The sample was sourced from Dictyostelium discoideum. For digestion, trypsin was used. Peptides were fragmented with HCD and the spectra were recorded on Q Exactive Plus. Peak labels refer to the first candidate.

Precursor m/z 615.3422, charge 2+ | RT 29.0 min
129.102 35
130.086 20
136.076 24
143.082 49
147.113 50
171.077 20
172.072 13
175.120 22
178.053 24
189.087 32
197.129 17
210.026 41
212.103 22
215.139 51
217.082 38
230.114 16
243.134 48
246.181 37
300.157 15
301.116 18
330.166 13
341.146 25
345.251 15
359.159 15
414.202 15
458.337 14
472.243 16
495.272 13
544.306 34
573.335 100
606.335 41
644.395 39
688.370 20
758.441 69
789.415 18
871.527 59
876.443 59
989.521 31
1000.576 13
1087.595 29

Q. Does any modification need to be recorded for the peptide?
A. No, nothing to report.

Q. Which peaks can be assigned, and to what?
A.
  129.102 y1-H2O
  130.086 y1-NH3
  143.082 b2
  147.113 y1
  172.072 internal NG
  189.087 internal SE-CO
  212.103 b3-H2O
  215.139 internal EL-CO
  217.082 internal SE
  230.114 b3
  243.134 internal EL
  246.181 y2
  300.157 internal GEL
  301.116 internal NGE
  330.166 internal SEL
  341.146 b4-H2O
  345.251 y3
  359.159 b4
  414.202 internal ELNG
  458.337 y4
  472.243 b5
  544.306 y10++
  606.335 precursor-H2O++
  644.395 y6
  758.441 y7
  871.527 y8
  1000.576 y9
  1087.595 y10

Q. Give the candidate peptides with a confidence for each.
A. AASELNGELVVK 99%